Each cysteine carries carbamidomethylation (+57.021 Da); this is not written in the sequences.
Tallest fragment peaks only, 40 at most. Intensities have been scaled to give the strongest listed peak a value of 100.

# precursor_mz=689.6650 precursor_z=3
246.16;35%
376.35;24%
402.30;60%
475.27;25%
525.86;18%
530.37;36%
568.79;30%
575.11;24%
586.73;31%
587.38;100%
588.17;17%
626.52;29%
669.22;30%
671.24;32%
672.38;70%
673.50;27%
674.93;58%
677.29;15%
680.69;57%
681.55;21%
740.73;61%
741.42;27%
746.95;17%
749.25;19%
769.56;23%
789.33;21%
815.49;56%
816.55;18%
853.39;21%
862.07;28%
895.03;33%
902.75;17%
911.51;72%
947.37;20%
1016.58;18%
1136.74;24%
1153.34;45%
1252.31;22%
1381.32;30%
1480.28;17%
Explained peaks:
587.38 y6
911.51 b18^2
672.38 b7-H2O
740.73 b14^2
402.30 y4
815.49 y8
530.37 y5
246.16 y2
862.07 b17^2
673.50 b7-H2O M+1
376.35 b3
769.56 b15^2
853.39 b8
947.37 b19^2
816.55 y8 M+1
902.75 b18-H2O^2
746.95 y14^2
Likeliest peptide: LFDGAADYGNEVEVGQGVAR (99%)
PTMs: none
Chemical formula: C89H135N25O32
Mass error: +1.3 ppm
Intensity explained: 52%
Backbone bonds with an ion: 10 of 19
Precursor neutral mass: 2065.973 Da

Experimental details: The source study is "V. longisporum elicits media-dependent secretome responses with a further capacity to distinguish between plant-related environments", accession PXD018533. The sample analysed here came from Verticillium longisporum. Sample details: strain: Vl43; material: culture supernatant (exoproteome); medium: simulated xylem medium; time: 4 days in test medium after 4 days pre-culture. Peptides were generated by digestion with trypsin. Instrument: LTQ Orbitrap Velos, CID. Fragment masses are of low resolution, good to about 0.5 m/z.